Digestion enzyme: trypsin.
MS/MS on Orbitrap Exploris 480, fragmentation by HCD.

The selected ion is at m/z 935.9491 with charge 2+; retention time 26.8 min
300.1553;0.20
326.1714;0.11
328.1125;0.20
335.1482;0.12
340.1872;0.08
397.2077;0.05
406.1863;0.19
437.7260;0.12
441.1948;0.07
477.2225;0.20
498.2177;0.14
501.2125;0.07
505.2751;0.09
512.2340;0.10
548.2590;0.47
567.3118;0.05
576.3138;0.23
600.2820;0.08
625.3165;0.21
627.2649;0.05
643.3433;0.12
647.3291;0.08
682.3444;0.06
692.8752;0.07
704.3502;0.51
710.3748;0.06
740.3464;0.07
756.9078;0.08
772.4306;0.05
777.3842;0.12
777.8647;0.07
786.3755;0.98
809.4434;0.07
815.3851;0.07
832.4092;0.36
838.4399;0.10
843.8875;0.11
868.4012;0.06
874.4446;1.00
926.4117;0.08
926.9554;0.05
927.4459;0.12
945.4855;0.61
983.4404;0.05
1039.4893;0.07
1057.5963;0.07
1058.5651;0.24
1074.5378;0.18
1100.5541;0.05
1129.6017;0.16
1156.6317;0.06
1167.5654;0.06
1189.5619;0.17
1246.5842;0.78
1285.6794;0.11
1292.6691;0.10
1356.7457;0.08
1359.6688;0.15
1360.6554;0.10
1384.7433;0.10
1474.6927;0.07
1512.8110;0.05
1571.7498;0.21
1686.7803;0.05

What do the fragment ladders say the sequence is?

A precursor at m/z 935.9491 with charge 2+ means a neutral mass of 1869.884 Da.

Start at 19.018 (water plus a proton) and follow the y series from the C-terminus:
y2 335.1482: +316.1304 = a gap consistent with C(+57.02) + R
y3 406.1863: +71.0381 = A
y4 477.2225: +71.0362 = A
y5 548.2590: +71.0365 = A
y6 647.3291: +99.0701 = V
y7 704.3502: +57.0211 = G
y8 832.4092: +128.0590 = Q
y9 945.4855: +113.0763 = L/I
y10 1074.5378: +129.0523 = E
y11 1189.5619: +115.0241 = D
y12 1246.5842: +57.0223 = G
y13 1359.6688: +113.0846 = L/I
y14 1474.6927: +115.0239 = D
y15 1571.7498: +97.0571 = P
y16 1686.7803: +115.0305 = D
Delta (MH+ - last y): 184.11 = a gap consistent with A + L/I

b ions read from the N-terminal end; the starting point is a proton (1.007):
b(n) 300.1553: +299.1480 = a gap consistent with L/I + W
b(n) 397.2077: +97.0524 = P
b(n) 512.2340: +115.0263 = D
b(n) 625.3165: +113.0825 = L/I
b(n) 682.3444: +57.0279 = G
b(n) 926.4117: +244.0673 = a gap consistent with D + E
b(n) 1039.4893: +113.0776 = L/I
b(n) 1167.5654: +128.0761 = Q

Together the steps give [184.11]DPDLGDELQGVAAA[316.1304], with each open stretch written as its mass. Mass does not tell L from I, so L stands for either.

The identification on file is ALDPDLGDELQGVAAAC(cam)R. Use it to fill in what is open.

184.11: AL, 184.121 by calculation
316.1304: C(cam)R, 316.132 by calculation
Its calculated mass is 1869.889 Da, and the precursor gives 1869.884.

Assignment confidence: 99%
Peaks accounted for:
ion	m/z
y2+	335.15
y3+	406.19
y4+	477.22
y5+	548.26
y6+	647.33
y7+	704.35
y8+	832.41
y9+	945.49
y10+	1074.54
y11+	1189.56
y12+	1246.58
y13+	1359.67
y14+	1474.69
y15+	1571.75
y15++	786.38
y16+	1686.78
y16++	843.89
b3+	300.16
b4+	397.21
b5+	512.23
b6+	625.32
b7+	682.34
b9+	926.41
b10+	1039.49
b11+	1167.57
y8-NH3+	815.39
y15-NH3++	777.86
p-H2O++	926.96
p-NH3++	927.45
LDP internal	326.17
DPD internal	328.11
LDPD internal	441.19
PDLGD internal	498.22
PDLGDE internal	627.26